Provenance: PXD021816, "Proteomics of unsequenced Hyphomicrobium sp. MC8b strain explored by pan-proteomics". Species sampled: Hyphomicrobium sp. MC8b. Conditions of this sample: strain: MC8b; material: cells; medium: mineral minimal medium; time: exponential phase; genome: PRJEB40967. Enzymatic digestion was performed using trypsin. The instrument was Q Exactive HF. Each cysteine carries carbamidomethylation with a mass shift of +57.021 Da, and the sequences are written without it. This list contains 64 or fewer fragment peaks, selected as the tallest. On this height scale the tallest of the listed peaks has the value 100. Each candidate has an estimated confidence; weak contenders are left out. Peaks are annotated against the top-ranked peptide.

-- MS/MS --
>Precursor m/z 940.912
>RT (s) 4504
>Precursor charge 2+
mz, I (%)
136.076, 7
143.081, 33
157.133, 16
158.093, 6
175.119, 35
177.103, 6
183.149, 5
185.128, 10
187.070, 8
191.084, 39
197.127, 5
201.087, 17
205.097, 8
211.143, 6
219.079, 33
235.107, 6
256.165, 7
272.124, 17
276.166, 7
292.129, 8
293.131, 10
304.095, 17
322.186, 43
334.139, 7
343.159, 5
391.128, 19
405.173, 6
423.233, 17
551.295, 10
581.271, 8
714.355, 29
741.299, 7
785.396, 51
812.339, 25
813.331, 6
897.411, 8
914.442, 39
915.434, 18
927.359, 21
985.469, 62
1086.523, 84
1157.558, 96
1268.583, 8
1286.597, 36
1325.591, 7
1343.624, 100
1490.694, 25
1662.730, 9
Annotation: 1343.624 (y(12)+), 1157.558 (y(10)+), 1086.523 (y(9)+), 985.469 (y(8)+), 785.396 (y(6)+), 191.084 (a(2)+), 914.442 (y(7)+), 1286.597 (y(11)+), 175.119 (y(1)+), 219.079 (b(2)+), 714.355 (y(5)+), 1490.694 (y(13)+), 391.128 (b(4)+), 304.095 (internal MGD), 201.087 (internal EA), 423.233 (y(3)+), 272.124 (internal AEA), 551.295 (y(4)+), 1662.730 (y(15)+), 205.097 (internal FG), 187.070 (internal GE), 1268.583 (y(11)-H2O+), 292.129 (internal YQ), 1325.591 (y(12)-H2O+), 136.076 (imm. Y), 276.166 (y(2)+), 334.139 (internal FGE), 158.093 (y(1)-NH3+), 177.103 (internal FG-CO), 235.107 (internal AY)
Peptide candidates:
1) SMGDFGEATAEAYQFTR [0.99]
Modified residues: none
Formula: C81H117N21O29S
Share of listed intensity explained: 77%
Bond coverage: 14 of 16
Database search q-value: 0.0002
Stretches of unproven order: S1-M2, G3-D4